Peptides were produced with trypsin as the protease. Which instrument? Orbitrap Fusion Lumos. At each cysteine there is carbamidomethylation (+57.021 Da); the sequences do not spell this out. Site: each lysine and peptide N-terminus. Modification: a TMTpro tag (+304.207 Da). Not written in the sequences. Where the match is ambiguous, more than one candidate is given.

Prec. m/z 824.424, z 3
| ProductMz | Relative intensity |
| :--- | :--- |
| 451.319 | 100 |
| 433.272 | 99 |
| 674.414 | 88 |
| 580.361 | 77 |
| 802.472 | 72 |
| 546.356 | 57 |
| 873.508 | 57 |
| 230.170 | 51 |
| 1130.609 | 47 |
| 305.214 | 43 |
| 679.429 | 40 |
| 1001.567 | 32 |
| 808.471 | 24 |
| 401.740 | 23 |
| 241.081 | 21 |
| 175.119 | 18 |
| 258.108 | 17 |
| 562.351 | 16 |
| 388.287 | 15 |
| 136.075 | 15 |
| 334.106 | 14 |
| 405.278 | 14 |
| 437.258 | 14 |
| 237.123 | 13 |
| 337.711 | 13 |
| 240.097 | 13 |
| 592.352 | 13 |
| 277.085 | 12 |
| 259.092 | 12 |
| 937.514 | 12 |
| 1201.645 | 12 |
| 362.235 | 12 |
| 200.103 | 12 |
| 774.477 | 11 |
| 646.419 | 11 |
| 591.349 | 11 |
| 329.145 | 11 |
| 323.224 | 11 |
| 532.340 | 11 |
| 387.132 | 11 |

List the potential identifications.
QLQQAQEAGM(ox)EEEVEK
ID confidence: 99%

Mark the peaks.
451.319 [y1] | 580.361 [y2] | 679.429 [y3] | 808.471 [y4] | 937.514 [y5] | 433.272 [b1] | 546.356 [b2] | 674.414 [b3] | 802.472 [b4] | 873.508 [b5] | 1001.567 [b6] | 1130.609 [b7] | 1201.645 [b8] | 562.351 [y2-H2O] | 405.278 [a1] | 646.419 [a3] | 774.477 [a4] | 200.103 [int QA] | 240.097 [int QE-H2O] | 241.081 [int EE-H2O] | 258.108 [int QE] | 259.092 [int EE] | 277.085 [int M(ox)E] | 329.145 [int AQE] | 334.106 [int GM(ox)E] | 305.214 [intact tag]

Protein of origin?
Flap endonuclease 1 (Fen1, P39749), residues 108 to 123.

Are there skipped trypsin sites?
None.